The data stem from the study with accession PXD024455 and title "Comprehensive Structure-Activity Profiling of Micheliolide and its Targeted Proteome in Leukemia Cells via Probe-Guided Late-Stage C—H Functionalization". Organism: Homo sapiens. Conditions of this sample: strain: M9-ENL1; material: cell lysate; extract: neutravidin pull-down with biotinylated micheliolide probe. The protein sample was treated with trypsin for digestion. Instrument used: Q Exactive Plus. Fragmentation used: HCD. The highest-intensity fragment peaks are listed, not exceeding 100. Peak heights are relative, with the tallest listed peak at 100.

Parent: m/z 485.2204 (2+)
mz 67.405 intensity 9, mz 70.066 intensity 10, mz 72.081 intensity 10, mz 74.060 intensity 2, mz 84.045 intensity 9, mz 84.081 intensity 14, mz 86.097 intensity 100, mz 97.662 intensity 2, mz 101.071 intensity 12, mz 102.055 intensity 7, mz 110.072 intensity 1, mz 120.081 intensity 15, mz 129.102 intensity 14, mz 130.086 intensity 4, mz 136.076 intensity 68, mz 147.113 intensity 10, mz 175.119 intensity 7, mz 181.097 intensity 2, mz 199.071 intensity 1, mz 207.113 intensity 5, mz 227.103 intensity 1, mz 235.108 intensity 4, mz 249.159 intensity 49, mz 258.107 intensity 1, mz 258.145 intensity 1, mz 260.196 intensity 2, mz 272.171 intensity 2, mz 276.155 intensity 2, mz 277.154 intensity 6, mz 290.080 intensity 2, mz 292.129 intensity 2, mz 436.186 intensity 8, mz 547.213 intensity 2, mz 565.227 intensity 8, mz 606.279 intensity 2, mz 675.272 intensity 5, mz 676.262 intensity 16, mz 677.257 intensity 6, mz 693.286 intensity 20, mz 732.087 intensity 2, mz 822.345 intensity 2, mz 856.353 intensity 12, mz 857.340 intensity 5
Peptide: LYQEC[Carbamidomethyl]EK
Estimated probability: 0.99
Modified residues: carbamidomethylation on C5 | Formula: C41H64N10O15S | Intensity explained: 82% | Cleavages seen: 6 of 6 | Precursor neutral mass: 968.426 Da
Fragment assignments:
  147.113 y1
  276.155 y2
  436.186 y3
  565.227 y4
  693.286 y5
  856.353 y6
  277.154 b2
  129.102 y1-H2O
  130.086 y1-NH3
  258.145 y2-H2O
  547.213 y4-H2O
  675.272 y5-H2O
  676.262 y5-NH3
  677.257 b5-NH3
  249.159 a2
  258.107 QE internal
  290.080 EC[Carbamidomethyl] internal
  292.129 YQ internal
  84.045 immonium E-H2O
  84.081 immonium K-NH3
  86.097 immonium L/I
  101.071 immonium Q
  102.055 immonium E
  136.076 immonium Y